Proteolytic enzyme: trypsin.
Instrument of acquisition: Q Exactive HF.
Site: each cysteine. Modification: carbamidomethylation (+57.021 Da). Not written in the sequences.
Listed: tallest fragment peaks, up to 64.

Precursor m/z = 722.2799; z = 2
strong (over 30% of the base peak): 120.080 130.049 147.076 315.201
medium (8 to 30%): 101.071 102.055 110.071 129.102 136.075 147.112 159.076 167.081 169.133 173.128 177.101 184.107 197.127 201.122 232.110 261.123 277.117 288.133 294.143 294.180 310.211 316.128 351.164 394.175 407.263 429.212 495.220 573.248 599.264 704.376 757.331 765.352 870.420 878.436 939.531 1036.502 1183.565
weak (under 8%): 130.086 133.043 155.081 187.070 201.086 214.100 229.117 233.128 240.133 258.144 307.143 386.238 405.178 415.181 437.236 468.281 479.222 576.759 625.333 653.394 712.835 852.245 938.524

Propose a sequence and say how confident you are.
1. EAESCDCLQGFQ [firm, 98%]

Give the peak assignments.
{"Imm-Q": 101.071, "a1": 102.055, "Imm-F": 120.080, "y1-NH3": 130.049, "Imm-C(cam)": 133.043, "y1": 147.076, "b2": 201.086, "y2-NH3": 277.117, "y2": 294.143, "y3": 351.164, "y4": 479.222, "b7": 852.245}

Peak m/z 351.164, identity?
The ion y3 accounts for m/z 351.164: the last 3 residues (GFQ), charge 1+.

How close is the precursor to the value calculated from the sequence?
The calculated m/z comes out at 722.2794, for an error of +0.7 ppm.

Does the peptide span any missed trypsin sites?
No missed sites.

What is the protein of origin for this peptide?
Tubulin beta chain (LOC116303497, A0A6P8IPW0, Actinia tenebrosa), residues 123 to 134 (shared; other genes: 1).